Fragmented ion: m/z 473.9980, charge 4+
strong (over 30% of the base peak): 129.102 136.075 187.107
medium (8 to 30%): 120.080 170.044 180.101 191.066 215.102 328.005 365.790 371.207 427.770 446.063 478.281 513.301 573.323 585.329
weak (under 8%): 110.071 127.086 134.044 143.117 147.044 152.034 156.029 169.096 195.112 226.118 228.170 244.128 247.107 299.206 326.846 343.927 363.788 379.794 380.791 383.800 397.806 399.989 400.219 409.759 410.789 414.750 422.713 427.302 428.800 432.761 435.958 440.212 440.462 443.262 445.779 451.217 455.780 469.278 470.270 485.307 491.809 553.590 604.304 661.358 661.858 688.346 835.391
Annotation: imm. Y 136.075, a2+ 187.107, y2+ 191.066, b2+ 215.102, int(KGI) 299.206, b4+ 400.219, int(KGIK) 427.302, int(KVQS) 443.262, b9-H2O++ 469.278, b9++ 478.281, a5+ 485.307, b5+ 513.301, b11++ 585.329
Putative peptide: DVKGIKVQSVDKQYNDG
Confidence in the match: 0.90
Modified residues: none; Molecular formula: C81H133N23O29; Share of listed intensity explained: 32%; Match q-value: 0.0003; Source protein: Laminin subunit alpha-4 (LAMA4, Q16363); Protein's organism: Homo sapiens; Neutral mass: 1891.963 Da; Stretches of unproven order: D1-V2, K3-G4, K6-S9, V10-D11, K12-N15, D16-G17

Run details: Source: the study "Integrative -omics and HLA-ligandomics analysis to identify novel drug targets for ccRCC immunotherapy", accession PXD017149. The sample was obtained from Homo sapiens. Conditions of this sample: material: tumor tissue; clinical group: clear cell renal cell carcinoma; extract: HLA class II peptides (Tü39 and L243 immunoprecipitation). No protease was used to prepare these peptides. The peptide ions were fragmented by HCD; the mass spectrometer was LTQ Orbitrap.